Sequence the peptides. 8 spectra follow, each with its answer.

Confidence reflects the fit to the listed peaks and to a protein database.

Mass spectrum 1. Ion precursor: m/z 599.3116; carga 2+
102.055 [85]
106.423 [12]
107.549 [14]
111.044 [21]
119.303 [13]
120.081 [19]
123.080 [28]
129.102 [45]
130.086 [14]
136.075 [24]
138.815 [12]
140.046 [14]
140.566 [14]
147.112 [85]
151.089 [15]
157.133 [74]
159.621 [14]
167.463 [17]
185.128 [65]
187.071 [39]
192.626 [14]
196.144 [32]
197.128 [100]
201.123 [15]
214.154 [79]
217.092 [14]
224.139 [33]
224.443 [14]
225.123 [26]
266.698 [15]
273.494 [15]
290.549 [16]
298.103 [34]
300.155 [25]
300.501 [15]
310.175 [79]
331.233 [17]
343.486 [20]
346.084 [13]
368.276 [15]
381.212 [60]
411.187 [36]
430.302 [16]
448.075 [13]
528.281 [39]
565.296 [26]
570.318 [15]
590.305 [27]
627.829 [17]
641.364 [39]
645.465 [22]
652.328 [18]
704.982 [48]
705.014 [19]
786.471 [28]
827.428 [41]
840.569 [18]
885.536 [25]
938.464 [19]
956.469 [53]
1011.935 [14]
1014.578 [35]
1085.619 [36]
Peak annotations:
147.112  y1
310.175  y2
381.212  y3
528.281  y4
641.364  y5
827.428  y7
956.469  y8
129.102  y1-H2O
130.086  y1-NH3
938.464  y8-H2O
224.139  b2-H2O
225.123  b2-NH3
411.187  b4-NH3
652.328  b6-H2O
214.154  a2
590.305  precursor-H2O 2+
300.155  internal LEG
102.055  Imm-E
120.081  Imm-F
136.075  Imm-Y
Hits:
#1 QLEGELFAYK 0.99

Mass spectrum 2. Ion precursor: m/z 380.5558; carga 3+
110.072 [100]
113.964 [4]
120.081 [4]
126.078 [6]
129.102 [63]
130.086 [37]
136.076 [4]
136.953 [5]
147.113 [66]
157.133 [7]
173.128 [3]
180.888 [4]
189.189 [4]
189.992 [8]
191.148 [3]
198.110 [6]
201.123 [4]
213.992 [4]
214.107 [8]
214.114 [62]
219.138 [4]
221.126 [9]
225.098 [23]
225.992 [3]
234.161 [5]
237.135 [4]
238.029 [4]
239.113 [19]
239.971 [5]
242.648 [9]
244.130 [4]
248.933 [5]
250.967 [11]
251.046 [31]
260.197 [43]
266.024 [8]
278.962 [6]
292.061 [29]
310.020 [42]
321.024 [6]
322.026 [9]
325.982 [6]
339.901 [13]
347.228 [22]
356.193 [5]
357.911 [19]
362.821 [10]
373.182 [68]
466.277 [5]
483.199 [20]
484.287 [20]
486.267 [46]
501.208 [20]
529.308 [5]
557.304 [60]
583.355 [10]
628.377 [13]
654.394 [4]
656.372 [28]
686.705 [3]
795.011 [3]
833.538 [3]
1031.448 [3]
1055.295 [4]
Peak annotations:
147.113  y1
260.197  y2
347.228  y3
484.287  y4
242.648  y4 2+
583.355  y5
654.394  y6
373.182  b3
486.267  b4
557.304  b5
656.372  b6
129.102  y1-H2O
130.086  y1-NH3
466.277  y4-H2O
529.308  a5
628.377  a6
173.128  internal SL-CO
201.123  internal SL
225.098  internal HS
237.135  internal VH
110.072  Imm-H
Hits:
#1 RTDLAVHSLK 0.99

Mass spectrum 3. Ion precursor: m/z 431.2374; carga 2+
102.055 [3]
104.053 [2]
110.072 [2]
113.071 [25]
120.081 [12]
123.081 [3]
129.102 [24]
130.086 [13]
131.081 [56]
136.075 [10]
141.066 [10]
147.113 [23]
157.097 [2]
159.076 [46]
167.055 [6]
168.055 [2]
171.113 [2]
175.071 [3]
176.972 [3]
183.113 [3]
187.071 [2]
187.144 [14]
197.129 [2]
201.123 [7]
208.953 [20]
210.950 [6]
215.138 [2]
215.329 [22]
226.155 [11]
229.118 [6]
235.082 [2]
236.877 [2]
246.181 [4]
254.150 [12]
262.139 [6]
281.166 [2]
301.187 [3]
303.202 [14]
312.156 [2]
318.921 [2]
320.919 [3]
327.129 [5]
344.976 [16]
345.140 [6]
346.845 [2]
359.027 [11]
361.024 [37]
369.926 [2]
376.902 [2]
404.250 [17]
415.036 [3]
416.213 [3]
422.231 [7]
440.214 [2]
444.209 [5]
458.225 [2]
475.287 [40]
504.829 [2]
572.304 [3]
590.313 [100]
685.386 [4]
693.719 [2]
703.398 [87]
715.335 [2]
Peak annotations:
147.113  y1
246.181  y2
303.202  y3
404.250  y4
475.287  y5
590.313  y6
703.398  y7
159.076  b2
458.225  b5
129.102  y1-H2O
130.086  y1-NH3
572.304  y6-H2O
685.386  y7-H2O
141.066  b2-H2O
254.150  b3-H2O
440.214  b5-H2O
131.081  a2
422.231  precursor-H2O 2+
157.097  internal GV
187.071  internal DA
187.144  internal TL-CO
197.129  internal TL-H2O
201.123  internal LD-CO
215.138  internal TL
229.118  internal LD
345.140  internal DATG
Hits:
#1 GTLDATGVK 0.99

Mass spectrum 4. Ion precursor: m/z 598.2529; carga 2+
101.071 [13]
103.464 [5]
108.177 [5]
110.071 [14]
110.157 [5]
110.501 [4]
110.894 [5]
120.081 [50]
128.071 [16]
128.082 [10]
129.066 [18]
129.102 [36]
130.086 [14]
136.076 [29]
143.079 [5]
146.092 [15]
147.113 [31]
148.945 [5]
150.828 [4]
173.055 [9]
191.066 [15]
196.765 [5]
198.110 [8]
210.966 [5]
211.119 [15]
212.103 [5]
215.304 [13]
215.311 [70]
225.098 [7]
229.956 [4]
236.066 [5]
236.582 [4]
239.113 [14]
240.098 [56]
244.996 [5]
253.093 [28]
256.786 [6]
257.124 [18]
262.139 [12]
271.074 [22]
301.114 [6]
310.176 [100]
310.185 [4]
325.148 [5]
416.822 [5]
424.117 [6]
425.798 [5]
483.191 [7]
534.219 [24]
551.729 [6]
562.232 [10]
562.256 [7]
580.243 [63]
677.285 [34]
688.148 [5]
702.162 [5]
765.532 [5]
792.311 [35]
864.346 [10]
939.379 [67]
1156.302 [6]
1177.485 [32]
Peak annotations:
191.066  y2
562.256  y5
677.285  y6
792.311  y7
939.379  y8
534.219  y9 2+
257.124  b2
173.055  y2-H2O
301.114  y3-H2O
239.113  b2-H2O
240.098  b2-NH3
551.729  b9-H2O 2+
101.071  a1
120.081  Imm-F
Hits:
#1 QQFDDRSQDG 0.99

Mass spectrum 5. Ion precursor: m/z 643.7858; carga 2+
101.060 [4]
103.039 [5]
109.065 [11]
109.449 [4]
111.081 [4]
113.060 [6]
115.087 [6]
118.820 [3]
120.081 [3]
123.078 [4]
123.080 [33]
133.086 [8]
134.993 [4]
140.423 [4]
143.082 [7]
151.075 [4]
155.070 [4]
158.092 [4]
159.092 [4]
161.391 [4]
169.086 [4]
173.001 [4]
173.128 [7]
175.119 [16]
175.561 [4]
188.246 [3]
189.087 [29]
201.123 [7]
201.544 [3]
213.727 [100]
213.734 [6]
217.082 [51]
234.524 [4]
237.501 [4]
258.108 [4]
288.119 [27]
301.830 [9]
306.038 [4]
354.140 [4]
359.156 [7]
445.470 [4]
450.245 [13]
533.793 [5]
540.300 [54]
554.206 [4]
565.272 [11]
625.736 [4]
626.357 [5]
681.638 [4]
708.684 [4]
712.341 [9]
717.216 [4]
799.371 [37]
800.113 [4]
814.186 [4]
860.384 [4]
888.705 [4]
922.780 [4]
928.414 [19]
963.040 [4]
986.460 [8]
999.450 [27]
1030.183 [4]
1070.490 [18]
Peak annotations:
175.119  y1
450.245  y3
565.272  y4
712.341  y5
799.371  y6
928.414  y7
999.450  y8
1070.490  y9
217.082  b2
288.119  b3
359.156  b4
158.092  y1-NH3
189.087  a2
115.087  internal AA-CO
143.082  internal AA
120.081  Imm-F
Hits:
#1 SEAAESFDFQR 0.99

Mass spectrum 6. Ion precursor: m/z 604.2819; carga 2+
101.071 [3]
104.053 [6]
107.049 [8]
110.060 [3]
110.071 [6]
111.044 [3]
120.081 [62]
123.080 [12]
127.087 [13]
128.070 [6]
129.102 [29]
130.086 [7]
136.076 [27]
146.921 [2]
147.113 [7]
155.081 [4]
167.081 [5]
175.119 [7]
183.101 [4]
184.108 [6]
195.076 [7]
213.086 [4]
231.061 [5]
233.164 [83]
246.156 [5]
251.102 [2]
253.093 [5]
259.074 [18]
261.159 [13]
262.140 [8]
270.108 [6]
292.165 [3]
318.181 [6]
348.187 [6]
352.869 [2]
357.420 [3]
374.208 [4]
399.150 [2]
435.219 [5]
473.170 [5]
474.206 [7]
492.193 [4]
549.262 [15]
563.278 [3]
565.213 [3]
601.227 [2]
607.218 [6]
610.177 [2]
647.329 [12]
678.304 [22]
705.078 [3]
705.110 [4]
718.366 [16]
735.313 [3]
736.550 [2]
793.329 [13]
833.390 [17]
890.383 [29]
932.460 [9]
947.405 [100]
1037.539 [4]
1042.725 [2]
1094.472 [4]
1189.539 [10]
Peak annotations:
147.113  y1
348.187  y3
435.219  y4
549.262  y5
678.304  y6
793.329  y7
890.383  y8
474.206  y9 2+
1094.472  y10
261.159  b2
318.181  b3
947.405  b9
129.102  y1-H2O
130.086  y1-NH3
233.164  a2
127.087  internal GP-CO
155.081  internal GP
213.086  internal PD
270.108  internal GPD
399.150  internal GPDE
120.081  Imm-F
Hits:
#1 LFGPDENSSNK 0.99

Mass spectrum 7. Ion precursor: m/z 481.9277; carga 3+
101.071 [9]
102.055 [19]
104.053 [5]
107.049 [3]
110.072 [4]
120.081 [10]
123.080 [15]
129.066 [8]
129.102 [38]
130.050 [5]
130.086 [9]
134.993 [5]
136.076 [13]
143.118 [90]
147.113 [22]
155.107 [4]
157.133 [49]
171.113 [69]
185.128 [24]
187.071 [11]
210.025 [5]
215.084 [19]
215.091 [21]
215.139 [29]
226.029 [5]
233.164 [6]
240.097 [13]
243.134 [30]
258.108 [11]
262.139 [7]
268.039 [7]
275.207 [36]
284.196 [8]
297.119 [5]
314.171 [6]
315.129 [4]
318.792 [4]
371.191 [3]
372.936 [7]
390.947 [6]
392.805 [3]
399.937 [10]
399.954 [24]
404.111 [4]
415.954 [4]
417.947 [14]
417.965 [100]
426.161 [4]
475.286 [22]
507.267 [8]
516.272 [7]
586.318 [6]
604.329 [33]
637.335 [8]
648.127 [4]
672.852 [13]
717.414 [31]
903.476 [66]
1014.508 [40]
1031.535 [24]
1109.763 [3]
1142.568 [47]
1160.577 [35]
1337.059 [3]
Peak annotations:
147.113  y1
275.207  y2
475.286  y4
604.329  y5
717.414  y6
903.476  y8
1031.535  y9
516.272  y9 2+
1160.577  y10
637.335  y11 2+
672.852  y12 2+
171.113  b2
284.196  b3
129.102  y1-H2O
130.086  y1-NH3
586.318  y5-H2O
1014.508  y9-NH3
507.267  y9-H2O 2+
1142.568  y10-H2O
143.118  a2
157.133  internal AI-CO
185.128  internal AI
187.071  internal GE
215.139  internal IE-CO
240.097  internal EQ-H2O
243.134  internal IE
258.108  internal EQ
297.119  internal EQG-H2O
314.171  internal AIE
315.129  internal EQG
371.191  internal IEQ
101.071  Imm-Q
102.055  Imm-E
Hits:
#1 VAIEQGELEAEKK 0.99

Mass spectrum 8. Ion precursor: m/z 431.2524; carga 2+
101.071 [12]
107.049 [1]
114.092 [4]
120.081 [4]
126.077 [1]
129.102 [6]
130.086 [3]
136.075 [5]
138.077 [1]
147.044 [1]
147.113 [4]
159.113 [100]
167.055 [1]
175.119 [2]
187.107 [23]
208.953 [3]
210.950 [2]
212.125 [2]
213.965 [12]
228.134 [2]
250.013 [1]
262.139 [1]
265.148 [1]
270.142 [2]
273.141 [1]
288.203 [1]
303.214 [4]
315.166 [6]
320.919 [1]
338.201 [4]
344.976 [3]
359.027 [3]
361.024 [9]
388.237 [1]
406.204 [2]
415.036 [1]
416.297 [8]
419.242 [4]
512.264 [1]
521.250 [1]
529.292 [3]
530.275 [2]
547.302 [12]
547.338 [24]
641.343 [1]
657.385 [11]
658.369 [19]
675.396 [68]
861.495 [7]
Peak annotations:
147.113  y1
303.214  y2
416.297  y3
547.338  y4
675.396  y5
338.201  y5 2+
187.107  b2
315.166  b3
129.102  y1-H2O
130.086  y1-NH3
658.369  y5-NH3
159.113  a2
861.495  precursor
228.134  internal VQ
529.292  internal QMLR
101.071  Imm-Q
Hits:
#1 SVQMLRK 0.99

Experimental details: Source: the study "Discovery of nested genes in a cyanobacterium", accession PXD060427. Species: Synechocystis sp. PCC 6803. The study combined ribosome profiling and deep proteomics to identify nested genes in the cyanobacterium Synechocystis sp. PCC 6803. FLAG-tagged proteins, including nested-gene products and their host-gene products, with sfGFP-FLAG as control, were expressed from a rhamnose-inducible plasmid and subjected to anti-FLAG co-immunoprecipitation in triplicate. Proteins were subjected to digestion with trypsin. MS instrument: Q Exactive HF. Where isotope peaks gave a fragment's charge, it was converted to its singly charged m/z.